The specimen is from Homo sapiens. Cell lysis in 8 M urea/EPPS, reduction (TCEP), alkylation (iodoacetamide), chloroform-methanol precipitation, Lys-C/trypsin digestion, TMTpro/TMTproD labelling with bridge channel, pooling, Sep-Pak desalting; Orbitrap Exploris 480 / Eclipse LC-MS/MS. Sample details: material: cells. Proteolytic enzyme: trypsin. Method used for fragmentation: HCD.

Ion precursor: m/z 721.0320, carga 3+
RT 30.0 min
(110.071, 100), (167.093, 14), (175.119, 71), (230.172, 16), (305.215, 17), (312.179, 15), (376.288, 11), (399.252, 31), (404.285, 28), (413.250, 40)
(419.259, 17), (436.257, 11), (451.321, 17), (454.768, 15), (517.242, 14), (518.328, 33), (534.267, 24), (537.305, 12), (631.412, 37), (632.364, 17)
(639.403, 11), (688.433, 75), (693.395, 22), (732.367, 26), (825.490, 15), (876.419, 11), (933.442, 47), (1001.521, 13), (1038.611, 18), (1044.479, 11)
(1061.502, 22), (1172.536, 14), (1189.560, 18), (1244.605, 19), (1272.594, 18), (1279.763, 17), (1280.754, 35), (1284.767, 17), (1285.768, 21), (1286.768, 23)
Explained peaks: 175.119 is y1; 534.267 is y4; 732.367 is y6; 876.419 is y8; 933.442 is y9; 1061.502 is y10; 1189.560 is y11; 419.259 is b1; 518.328 is b2; 631.412 is b3; 688.433 is b4; 825.490 is b5; 413.250 is b5(2+); 517.242 is y4-NH3; 1044.479 is y10-NH3; 1172.536 is y11-NH3; 1272.594 is y12-CH4SO; 110.071 is imm H; 305.215 is whole tag
Best match: [TMTpro]-NVLGHM[Oxidation]QQGGSPTPFDR [99%]
Mods: a TMTpro tag on the N-terminus and oxidation on M6
Precursor error: +1.6 ppm
Cleavages seen: 12 of 16
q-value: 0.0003
Protein: ATP-dependent 6-phosphofructokinase, muscle type (PFKM, P08237)
Protein positions: 657-673
Protein's organism: Homo sapiens